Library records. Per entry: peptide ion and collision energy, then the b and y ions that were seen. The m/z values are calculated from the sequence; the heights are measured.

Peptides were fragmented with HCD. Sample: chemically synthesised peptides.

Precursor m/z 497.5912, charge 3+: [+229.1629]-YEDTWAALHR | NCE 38
156.593[5.0] "y2^2+"
175.119[54.0] "y1"
213.135[7.0] "y3^2+"
248.653[7.0] "y4^2+"
284.172[5.0] "y5^2+"
312.178[30.0] "y2"
377.211[1.0] "y6^2+"
393.234[25.0] "b1"
425.262[33.0] "y3"
496.299[77.0] "y4"
522.276[24.0] "b2"
567.336[91.0] "y5"
637.303[100.0] "b3"
738.351[55.0] "b4"
753.415[9.0] "y6"
924.430[5.0] "b5"
995.467[3.0] "b6"
1066.504[1.0] "b7"

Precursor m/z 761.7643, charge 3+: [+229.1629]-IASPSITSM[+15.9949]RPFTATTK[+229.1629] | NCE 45
343.254[100.0] "b1"
376.276[80.0] "y1"
414.291[89.0] "b2"
477.323[41.0] "y2"
501.323[80.0] "b3"
575.843[10.0] "y8^2+"
578.371[38.0] "y3"
598.376[3.0] "b4"
649.408[47.0] "y4"
685.408[61.0] "b5"
750.456[27.0] "y5"
798.492[21.0] "b6"
897.524[11.0] "y6"
899.540[14.0] "b7"
903.985[7.0] "b15^2+"
986.572[8.0] "b8"
994.577[46.0] "y7"
1705.914[3.0] "b14"
1908.010[5.0] "b16"

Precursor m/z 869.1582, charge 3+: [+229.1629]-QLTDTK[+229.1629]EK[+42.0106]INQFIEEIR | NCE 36
120.081[11.0] "immonium F"
175.119[62.0] "y1"
288.203[96.0] "y2"
358.229[66.0] "b1"
417.246[27.0] "y3"
471.313[26.0] "b2"
546.288[18.0] "y4"
572.361[11.0] "b3"
573.350[18.0] "b6^2+"
637.871[33.0] "b7^2+"
687.387[63.0] "b4"
722.924[55.0] "b8^2+"
779.466[20.0] "b9^2+"
806.441[22.0] "y6"
836.488[18.0] "b10^2+"
900.517[49.0] "b11^2+"
934.499[14.0] "y7"
960.044[100.0] "y13^2+"
974.051[33.0] "b12^2+"
1017.557[13.0] "y14^2+"
1048.542[47.0] "y8"
1068.081[20.0] "y15^2+"
1095.115[24.0] "b14^2+"
1124.623[25.0] "y16^2+"
1159.636[17.0] "b15^2+"
1216.178[26.0] "b16^2+"
1331.732[16.0] "y10"

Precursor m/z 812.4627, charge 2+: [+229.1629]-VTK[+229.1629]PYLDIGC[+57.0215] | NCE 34
179.048[5.0] "y1"
236.070[7.0] "y2"
329.239[8.0] "b1"
349.154[1.0] "y3"
430.286[3.0] "b2"
524.334[10.0] "b5^2+"
580.876[10.0] "b6^2+"
638.389[100.0] "b7^2+"
694.931[15.0] "b8^2+"
723.442[12.0] "b9^2+"
787.544[7.0] "b3"
837.381[4.0] "y7"
1047.660[2.0] "b5"
1160.744[2.0] "b6"
1194.639[2.0] "y8"
1275.771[4.0] "b7"
1295.687[5.0] "y9"